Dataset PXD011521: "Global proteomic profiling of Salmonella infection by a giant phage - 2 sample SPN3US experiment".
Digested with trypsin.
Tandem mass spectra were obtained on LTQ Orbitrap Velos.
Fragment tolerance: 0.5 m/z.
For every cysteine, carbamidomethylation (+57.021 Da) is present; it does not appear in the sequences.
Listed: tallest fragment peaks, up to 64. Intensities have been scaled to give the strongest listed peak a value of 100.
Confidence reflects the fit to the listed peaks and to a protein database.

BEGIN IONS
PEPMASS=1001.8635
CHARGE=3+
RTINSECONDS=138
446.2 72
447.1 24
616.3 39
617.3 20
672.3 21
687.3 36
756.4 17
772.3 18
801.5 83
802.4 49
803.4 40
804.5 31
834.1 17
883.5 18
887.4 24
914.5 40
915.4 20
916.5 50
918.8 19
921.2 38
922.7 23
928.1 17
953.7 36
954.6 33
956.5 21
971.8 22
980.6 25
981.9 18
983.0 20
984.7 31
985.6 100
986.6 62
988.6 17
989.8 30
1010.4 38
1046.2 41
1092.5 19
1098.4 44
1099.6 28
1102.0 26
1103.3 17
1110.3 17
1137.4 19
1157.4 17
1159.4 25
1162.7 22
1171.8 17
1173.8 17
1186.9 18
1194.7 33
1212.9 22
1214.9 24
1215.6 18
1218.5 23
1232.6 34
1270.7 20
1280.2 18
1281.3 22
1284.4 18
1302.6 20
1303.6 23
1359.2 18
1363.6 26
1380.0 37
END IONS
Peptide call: M[+15.9949]SDIINIIDSIAFQTNILALNAAVEAAR [85%]; M[+15.9949]SDIINLIDSIAFQTNILALNAAVEAAR [15%]
These differ only by I and L, which have the same mass.
PTMs: oxidation on M1; Calculated mass: 3002.5747 Da; Precursor mass error: -2.0 ppm; Matched intensity: 51%; Precursor neutral mass: 3002.569 Da
Interpreted peaks, assuming the first: [(985.6, "y10"), (801.5, "y8"), (446.2, "y4"), (986.6, "y10 isotope"), (916.5, "b8"), (802.4, "y8 isotope"), (1098.4, "y11"), (914.5, "y9"), (616.3, "y6"), (1010.4, "b18++"), (1380.0, "b26++"), (953.7, "b17++"), (687.3, "y7"), (1194.7, "b22++"), (1099.6, "y11 isotope"), (1102.0, "b20++"), (1159.4, "b21++"), (1214.9, "y23++"), (447.1, "y4 isotope"), (887.4, "y17++"), (672.3, "b6-H2O"), (915.4, "y9 isotope"), (617.3, "y6 isotope"), (1302.6, "b12")]